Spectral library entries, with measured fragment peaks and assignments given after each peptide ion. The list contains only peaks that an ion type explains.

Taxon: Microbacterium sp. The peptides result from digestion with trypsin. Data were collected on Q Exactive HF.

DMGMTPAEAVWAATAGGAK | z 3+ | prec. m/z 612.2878
129.102 125 y1-H2O
141.103 81 internal PA-CO
159.092 999 W immonium
169.097 123 internal PA
219.081 563 a2
247.075 132 b2
298.141 249 internal PAE
304.097 389 b3
332.194 296 y4
369.175 136 internal PAEA
403.231 93 y5
504.278 233 y6
575.316 430 y7
646.356 358 y8
832.436 423 y9
Posterior probability: 0.99